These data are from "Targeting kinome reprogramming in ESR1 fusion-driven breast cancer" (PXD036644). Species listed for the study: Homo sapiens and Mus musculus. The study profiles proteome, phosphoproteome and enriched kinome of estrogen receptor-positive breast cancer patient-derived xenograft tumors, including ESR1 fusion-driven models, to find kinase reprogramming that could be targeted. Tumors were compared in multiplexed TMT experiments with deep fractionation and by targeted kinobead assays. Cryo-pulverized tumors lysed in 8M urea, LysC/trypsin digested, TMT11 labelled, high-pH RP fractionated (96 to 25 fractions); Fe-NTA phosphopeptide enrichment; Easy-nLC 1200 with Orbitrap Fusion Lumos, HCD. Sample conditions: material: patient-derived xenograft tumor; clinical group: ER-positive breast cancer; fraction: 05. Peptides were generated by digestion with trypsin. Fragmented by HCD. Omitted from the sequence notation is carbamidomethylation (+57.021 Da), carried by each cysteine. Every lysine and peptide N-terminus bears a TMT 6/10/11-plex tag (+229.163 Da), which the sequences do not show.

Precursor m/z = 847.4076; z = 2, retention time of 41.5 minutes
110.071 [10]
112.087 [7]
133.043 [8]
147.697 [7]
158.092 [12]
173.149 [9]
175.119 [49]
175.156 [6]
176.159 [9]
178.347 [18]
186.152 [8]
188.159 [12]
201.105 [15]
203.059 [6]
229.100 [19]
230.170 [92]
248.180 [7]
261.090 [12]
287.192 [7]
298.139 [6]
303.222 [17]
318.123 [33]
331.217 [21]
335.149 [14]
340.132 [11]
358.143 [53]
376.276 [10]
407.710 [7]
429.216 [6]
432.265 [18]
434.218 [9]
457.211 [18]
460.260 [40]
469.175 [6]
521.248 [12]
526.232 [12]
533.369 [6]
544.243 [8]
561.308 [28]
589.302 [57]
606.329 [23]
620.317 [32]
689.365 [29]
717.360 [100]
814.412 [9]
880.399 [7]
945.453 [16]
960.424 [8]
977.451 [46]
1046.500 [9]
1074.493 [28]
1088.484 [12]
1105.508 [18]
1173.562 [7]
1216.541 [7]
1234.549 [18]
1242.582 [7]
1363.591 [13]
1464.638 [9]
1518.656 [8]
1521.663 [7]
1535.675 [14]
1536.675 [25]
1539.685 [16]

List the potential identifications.
TEEQPMEVSVCR
Assignment confidence: 99%

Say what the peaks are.
y1 = 175.119, y2 = 335.149, y3 = 434.218, y4 = 521.248, y5 = 620.317, y7 = 880.399, y8 = 977.451, y9 = 1105.508, y10 = 1234.549, y11 = 1363.591, b1 = 331.217, b2 = 460.260, b3 = 589.302, b4 = 717.360, b5 = 814.412, b6 = 945.453, b7 = 1074.493, b8 = 1173.562, y1-NH3 = 158.092, y2-NH3 = 318.123, y8-NH3 = 960.424, y9-NH3 = 1088.484, y10-H2O = 1216.541, b9-H2O = 1242.582, a1 = 303.222, a2 = 432.265, a3 = 561.308, a4 = 689.365, a7 = 1046.500, internal PM-CO = 201.105, internal PM = 229.100, internal ME = 261.090, internal PME-H2O = 340.132, internal PME = 358.143, internal PMEV = 457.211, internal PMEVS = 544.243, immonium R-NH3 = 112.087, immonium C(cam) = 133.043, cleaved tag = 230.170

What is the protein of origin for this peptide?
Condensin-2 complex subunit H2 (NCAPH2, Q6IBW4, Homo sapiens), residues 220 to 231.

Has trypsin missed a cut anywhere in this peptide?
No site was missed.